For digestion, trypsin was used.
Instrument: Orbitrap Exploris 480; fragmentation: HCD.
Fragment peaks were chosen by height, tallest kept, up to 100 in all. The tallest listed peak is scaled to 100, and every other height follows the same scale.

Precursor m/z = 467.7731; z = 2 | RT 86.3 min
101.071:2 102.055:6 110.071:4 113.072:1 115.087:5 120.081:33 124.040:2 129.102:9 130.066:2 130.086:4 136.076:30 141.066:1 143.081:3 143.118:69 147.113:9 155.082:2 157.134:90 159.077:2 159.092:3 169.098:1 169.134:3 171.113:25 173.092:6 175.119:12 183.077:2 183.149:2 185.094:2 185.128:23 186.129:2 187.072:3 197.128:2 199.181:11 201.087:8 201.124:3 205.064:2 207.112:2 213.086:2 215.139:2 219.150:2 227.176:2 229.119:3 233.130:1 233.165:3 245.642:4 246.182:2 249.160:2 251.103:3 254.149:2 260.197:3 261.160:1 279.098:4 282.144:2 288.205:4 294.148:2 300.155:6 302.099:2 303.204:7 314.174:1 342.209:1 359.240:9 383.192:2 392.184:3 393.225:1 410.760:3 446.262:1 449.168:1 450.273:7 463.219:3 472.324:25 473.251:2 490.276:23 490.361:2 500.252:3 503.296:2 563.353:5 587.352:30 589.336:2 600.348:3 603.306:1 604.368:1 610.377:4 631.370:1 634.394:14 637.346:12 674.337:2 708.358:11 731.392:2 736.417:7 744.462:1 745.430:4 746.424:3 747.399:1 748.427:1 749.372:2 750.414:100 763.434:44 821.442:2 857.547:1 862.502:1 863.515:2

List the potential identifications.
AIYDLALR
Confidence in the match: 0.99
Runners-up: n/a

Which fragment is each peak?
y6 (750.414) | a2 (157.134) | y5 (587.352) | imm Y (136.076) | y4 (472.324) | b2 (185.128) | y1 (175.119) | y3 (359.240) | y2 (288.205) | internal-YD (279.098) | internal-DL-CO (201.124) | internal-DL (229.119) | internal-IYD (392.184) | b4 (463.219) | internal-YD-CO (251.103)
Probably co-isolated: EAVFPFAR, 2+, precursor 468.75. Ions: b2 (201.087) | b3 (300.155) | y3 (393.225) | y4 (490.276) | y5 (637.346) | y6 (736.417)